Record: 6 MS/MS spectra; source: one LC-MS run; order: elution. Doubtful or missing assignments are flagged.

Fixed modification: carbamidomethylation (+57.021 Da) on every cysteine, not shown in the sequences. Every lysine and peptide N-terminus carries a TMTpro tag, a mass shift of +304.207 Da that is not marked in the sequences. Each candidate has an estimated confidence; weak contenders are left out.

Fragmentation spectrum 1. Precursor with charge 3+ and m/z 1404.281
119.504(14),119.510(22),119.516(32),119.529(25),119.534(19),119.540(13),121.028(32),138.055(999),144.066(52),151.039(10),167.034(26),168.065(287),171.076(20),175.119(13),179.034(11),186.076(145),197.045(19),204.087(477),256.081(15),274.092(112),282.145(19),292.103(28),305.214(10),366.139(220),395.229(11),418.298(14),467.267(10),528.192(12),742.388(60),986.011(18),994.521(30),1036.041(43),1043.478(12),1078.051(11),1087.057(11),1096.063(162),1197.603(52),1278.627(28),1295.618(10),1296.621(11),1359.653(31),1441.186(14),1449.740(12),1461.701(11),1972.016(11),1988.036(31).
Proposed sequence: LANLTQGEDQYYLR with an N-glycan of about 2223 Da, composition not settled
Match confidence: strong
Matched peaks:
119.504(14) (n/a),119.510(22) (n/a),119.516(32) (n/a),119.529(25) (n/a),119.534(19) (n/a),119.540(13) (n/a),121.028(32) (n/a),138.055(999) (ox HexNAc fragment),144.066(52) (ox HexNAc fragment),151.039(10) (n/a),167.034(26) (n/a),168.065(287) (ox HexNAc-2H2O),171.076(20) (n/a),175.119(13) (y1),179.034(11) (n/a),186.076(145) (ox HexNAc-H2O),197.045(19) (n/a),204.087(477) (ox HexNAc),256.081(15) (n/a),274.092(112) (n/a),282.145(19) (n/a),292.103(28) (n/a),305.214(10) (whole tag),366.139(220) (ox HexHexNAc),395.229(11) (n/a),418.298(14) (b1),467.267(10) (n/a),528.192(12) (ox Hex2HexNAc),742.388(60) (y5),986.011(18) (n/a),994.521(30) (Y0^2),1036.041(43) (n/a),1043.478(12) (y8),1078.051(11) (n/a),1087.057(11) (n/a),1096.063(162) (Y1^2),1197.603(52) (Y2^2),1278.627(28) (Y3^2),1295.618(10) (n/a),1296.621(11) (n/a),1359.653(31) (Y4^2),1441.186(14) (n/a),1449.740(12) (n/a),1461.701(11) (n/a),1972.016(11) (n/a),1988.036(31) (Y0).

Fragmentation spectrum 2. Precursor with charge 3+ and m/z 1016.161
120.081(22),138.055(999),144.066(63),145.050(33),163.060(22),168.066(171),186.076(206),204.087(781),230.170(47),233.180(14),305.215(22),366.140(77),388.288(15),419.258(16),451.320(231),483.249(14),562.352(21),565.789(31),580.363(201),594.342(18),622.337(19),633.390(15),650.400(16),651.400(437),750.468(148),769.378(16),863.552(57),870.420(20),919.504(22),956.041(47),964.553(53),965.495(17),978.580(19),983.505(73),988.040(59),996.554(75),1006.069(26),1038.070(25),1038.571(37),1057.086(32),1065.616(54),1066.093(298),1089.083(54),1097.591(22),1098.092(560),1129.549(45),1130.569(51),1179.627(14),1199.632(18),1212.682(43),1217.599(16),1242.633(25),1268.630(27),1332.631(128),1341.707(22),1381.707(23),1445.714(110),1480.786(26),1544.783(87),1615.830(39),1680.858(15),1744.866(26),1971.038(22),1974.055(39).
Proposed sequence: N(HexNAc2Hex4)M(ox)TLFSDLVAEK
Match confidence: strong
Formula: C116[13C]14H214N18[15N]4O57S | Share of listed intensity explained: 72% | Bond coverage: 9 of 11
Matched peaks:
120.081(22) (immonium F),138.055(999) (ox HexNAc fragment),144.066(63) (ox HexNAc fragment),145.050(33) (n/a),163.060(22) (n/a),168.066(171) (ox HexNAc-2H2O),186.076(206) (ox HexNAc-H2O),204.087(781) (ox HexNAc),230.170(47) (n/a),233.180(14) (n/a),305.215(22) (whole tag),366.140(77) (ox HexHexNAc),388.288(15) (n/a),419.258(16) (b1),451.320(231) (y1),483.249(14) (n/a),562.352(21) (y2-H2O),565.789(31) (n/a),580.363(201) (y2),594.342(18) (n/a),622.337(19) (n/a),633.390(15) (y3-H2O),650.400(16) (n/a),651.400(437) (y3),750.468(148) (y4),769.378(16) (n/a),863.552(57) (y5),870.420(20) (n/a),919.504(22) (n/a),956.041(47) (n/a),964.553(53) (n/a),965.495(17) (n/a),978.580(19) (y6),983.505(73) (n/a),988.040(59) (n/a),996.554(75) (Y0^2),1006.069(26) (n/a),1038.070(25) (n/a),1038.571(37) (n/a),1057.086(32) (n/a),1065.616(54) (y7),1066.093(298) (n/a),1089.083(54) (n/a),1097.591(22) (n/a),1098.092(560) (Y1^2),1129.549(45) (b7),1130.569(51) (n/a),1179.627(14) (n/a),1199.632(18) (Y2^2),1212.682(43) (y8),1217.599(16) (n/a),1242.633(25) (b8),1268.630(27) (n/a),1332.631(128) (n/a),1341.707(22) (b9),1381.707(23) (n/a),1445.714(110) (n/a),1480.786(26) (n/a),1544.783(87) (n/a),1615.830(39) (n/a),1680.858(15) (n/a),1744.866(26) (n/a),1971.038(22) (n/a),1974.055(39) (n/a).

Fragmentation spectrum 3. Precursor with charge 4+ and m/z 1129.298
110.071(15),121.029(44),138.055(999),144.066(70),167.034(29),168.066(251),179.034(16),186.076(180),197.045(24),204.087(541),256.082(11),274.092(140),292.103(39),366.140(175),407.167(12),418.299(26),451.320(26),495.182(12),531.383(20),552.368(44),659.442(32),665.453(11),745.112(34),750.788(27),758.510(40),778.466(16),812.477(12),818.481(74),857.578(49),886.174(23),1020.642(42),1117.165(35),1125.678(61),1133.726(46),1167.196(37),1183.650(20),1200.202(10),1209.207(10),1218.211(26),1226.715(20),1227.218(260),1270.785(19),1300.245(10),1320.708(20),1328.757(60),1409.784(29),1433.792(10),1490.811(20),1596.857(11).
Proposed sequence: LLQVVYLHSNN(HexNAc5Hex5Fuc1NeuAc1)ITK at M+1
Match confidence: strong
Formula: C178[13C]14H316N28[15N]4O89 | Share of listed intensity explained: 89% | Bond coverage: 11 of 13
Matched peaks:
110.071(15) (immonium H),121.029(44) (n/a),138.055(999) (ox HexNAc fragment),144.066(70) (ox HexNAc fragment),167.034(29) (n/a),168.066(251) (ox HexNAc-2H2O),179.034(16) (n/a),186.076(180) (ox HexNAc-H2O),197.045(24) (n/a),204.087(541) (ox HexNAc),256.082(11) (n/a),274.092(140) (ox NeuAc-H2O),292.103(39) (ox NeuAc),366.140(175) (ox HexHexNAc),407.167(12) (n/a),418.299(26) (b1),451.320(26) (y1),495.182(12) (n/a),531.383(20) (b2),552.368(44) (y2),659.442(32) (b3),665.453(11) (y3),745.112(34) (n/a),750.788(27) (Y0^3),758.510(40) (b4),778.466(16) (n/a),812.477(12) (n/a),818.481(74) (Y1^3),857.578(49) (b5),886.174(23) (Y2^3),1020.642(42) (b6),1117.165(35) (n/a),1125.678(61) (Y0^2),1133.726(46) (b7),1167.196(37) (n/a),1183.650(20) (n/a),1200.202(10) (n/a),1209.207(10) (n/a),1218.211(26) (n/a),1226.715(20) (n/a),1227.218(260) (Y1^2),1270.785(19) (b8),1300.245(10) (Y1+Fuc^2),1320.708(20) (n/a),1328.757(60) (Y2^2),1409.784(29) (Y3^2),1433.792(10) (n/a),1490.811(20) (Y4^2),1596.857(11) (n/a).

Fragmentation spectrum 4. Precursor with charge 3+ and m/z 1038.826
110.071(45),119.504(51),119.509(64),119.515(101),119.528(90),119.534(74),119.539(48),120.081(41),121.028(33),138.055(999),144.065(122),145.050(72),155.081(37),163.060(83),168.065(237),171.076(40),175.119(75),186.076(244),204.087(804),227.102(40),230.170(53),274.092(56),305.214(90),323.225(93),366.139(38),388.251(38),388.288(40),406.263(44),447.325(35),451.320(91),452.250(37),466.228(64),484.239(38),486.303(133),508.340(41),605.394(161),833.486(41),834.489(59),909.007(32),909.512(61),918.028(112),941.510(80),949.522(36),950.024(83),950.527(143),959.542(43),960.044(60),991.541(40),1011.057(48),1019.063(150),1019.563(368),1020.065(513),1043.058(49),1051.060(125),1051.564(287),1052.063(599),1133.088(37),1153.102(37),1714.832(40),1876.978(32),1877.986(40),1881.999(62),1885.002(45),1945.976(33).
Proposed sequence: M(ox)IENGSLSFLPTLR with an N-glycan of about 1216 Da, composition not settled
Match confidence: strong
Matched peaks:
110.071(45) (n/a),119.504(51) (n/a),119.509(64) (n/a),119.515(101) (n/a),119.528(90) (n/a),119.534(74) (n/a),119.539(48) (n/a),120.081(41) (immonium F),121.028(33) (n/a),138.055(999) (ox HexNAc fragment),144.065(122) (ox HexNAc fragment),145.050(72) (n/a),155.081(37) (n/a),163.060(83) (n/a),168.065(237) (ox HexNAc-2H2O),171.076(40) (n/a),175.119(75) (y1),186.076(244) (ox HexNAc-H2O),204.087(804) (ox HexNAc),227.102(40) (n/a),230.170(53) (n/a),274.092(56) (n/a),305.214(90) (whole tag),323.225(93) (n/a),366.139(38) (ox HexHexNAc),388.251(38) (n/a),388.288(40) (n/a),406.263(44) (n/a),447.325(35) (n/a),451.320(91) (n/a),452.250(37) (b1),466.228(64) (n/a),484.239(38) (n/a),486.303(133) (y4),508.340(41) (n/a),605.394(161) (n/a),833.486(41) (y7),834.489(59) (n/a),909.007(32) (n/a),909.512(61) (n/a),918.028(112) (n/a),941.510(80) (n/a),949.522(36) (Y0^2),950.024(83) (n/a),950.527(143) (n/a),959.542(43) (n/a),960.044(60) (n/a),991.541(40) (n/a),1011.057(48) (n/a),1019.063(150) (n/a),1019.563(368) (n/a),1020.065(513) (n/a),1043.058(49) (n/a),1051.060(125) (Y1^2),1051.564(287) (Y1^2+i),1052.063(599) (Y1^2+2i),1133.088(37) (n/a),1153.102(37) (n/a),1714.832(40) (n/a),1876.978(32) (n/a),1877.986(40) (n/a),1881.999(62) (n/a),1885.002(45) (n/a),1945.976(33) (n/a).

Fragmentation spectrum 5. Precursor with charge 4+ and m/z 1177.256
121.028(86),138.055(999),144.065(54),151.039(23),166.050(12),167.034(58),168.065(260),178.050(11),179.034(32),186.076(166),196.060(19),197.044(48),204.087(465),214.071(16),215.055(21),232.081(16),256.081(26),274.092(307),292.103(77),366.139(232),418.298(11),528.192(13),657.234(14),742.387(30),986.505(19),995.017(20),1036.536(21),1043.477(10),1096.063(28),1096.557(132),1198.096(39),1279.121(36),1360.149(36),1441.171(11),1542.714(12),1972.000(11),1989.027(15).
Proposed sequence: no peptide assigned

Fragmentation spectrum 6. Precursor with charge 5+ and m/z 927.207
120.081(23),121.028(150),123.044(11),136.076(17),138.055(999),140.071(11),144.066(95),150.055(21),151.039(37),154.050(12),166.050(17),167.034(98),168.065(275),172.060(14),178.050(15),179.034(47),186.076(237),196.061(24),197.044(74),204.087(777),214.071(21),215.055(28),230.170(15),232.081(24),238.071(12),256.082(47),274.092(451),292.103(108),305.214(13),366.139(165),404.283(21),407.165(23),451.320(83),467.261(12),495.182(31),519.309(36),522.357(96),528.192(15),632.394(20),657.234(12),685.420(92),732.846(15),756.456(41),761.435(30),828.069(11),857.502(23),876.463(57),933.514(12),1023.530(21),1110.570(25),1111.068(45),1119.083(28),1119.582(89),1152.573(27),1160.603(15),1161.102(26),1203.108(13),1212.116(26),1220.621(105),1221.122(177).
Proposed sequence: VDLEDFENNTAYAK carrying about 2394 Da of N-glycan of unsettled composition, taking the precursor as the M+1 isotope peak
Match confidence: strong
Matched peaks:
120.081(23) (immonium F),121.028(150) (n/a),123.044(11) (n/a),136.076(17) (immonium Y),138.055(999) (ox HexNAc fragment),140.071(11) (n/a),144.066(95) (ox HexNAc fragment),150.055(21) (n/a),151.039(37) (n/a),154.050(12) (n/a),166.050(17) (n/a),167.034(98) (n/a),168.065(275) (ox HexNAc-2H2O),172.060(14) (n/a),178.050(15) (n/a),179.034(47) (n/a),186.076(237) (ox HexNAc-H2O),196.061(24) (n/a),197.044(74) (n/a),204.087(777) (ox HexNAc),214.071(21) (n/a),215.055(28) (n/a),230.170(15) (n/a),232.081(24) (n/a),238.071(12) (n/a),256.082(47) (n/a),274.092(451) (n/a),292.103(108) (n/a),305.214(13) (whole tag),366.139(165) (ox HexHexNAc),404.283(21) (b1),407.165(23) (n/a),451.320(83) (y1),467.261(12) (n/a),495.182(31) (n/a),519.309(36) (b2),522.357(96) (y2),528.192(15) (ox Hex2HexNAc),632.394(20) (b3),657.234(12) (n/a),685.420(92) (y3),732.846(15) (n/a),756.456(41) (y4),761.435(30) (b4),828.069(11) (n/a),857.502(23) (y5),876.463(57) (b5),933.514(12) (n/a),1023.530(21) (b6),1110.570(25) (n/a),1111.068(45) (n/a),1119.083(28) (Y0^2),1119.582(89) (n/a),1152.573(27) (b7),1160.603(15) (n/a),1161.102(26) (n/a),1203.108(13) (n/a),1212.116(26) (n/a),1220.621(105) (Y1^2),1221.122(177) (Y1^2+i).

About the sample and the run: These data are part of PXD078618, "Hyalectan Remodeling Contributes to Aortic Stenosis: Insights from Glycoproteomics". Sampled organism(s): Homo sapiens. Glycoproteomic profiling of human aortic valve leaflets to study extracellular matrix and proteoglycan (hyalectan) remodeling in calcific aortic valve disease. Control valves from transplant donors were compared with noncalcified and calcified regions of diseased valves, multiplexed by TMTpro labelling with a pooled reference channel. Recorded for this sample: material: aortic valve leaflet; extract: guanidine HCl extract, glycopeptide enriched (HILIC-Z); multiplexed groups: control valve, noncalcified and calcified regions of diseased valve, pooled reference. The protein sample was treated with trypsin for digestion. Mass spectrometer Orbitrap Ascend, fragmentation HCD.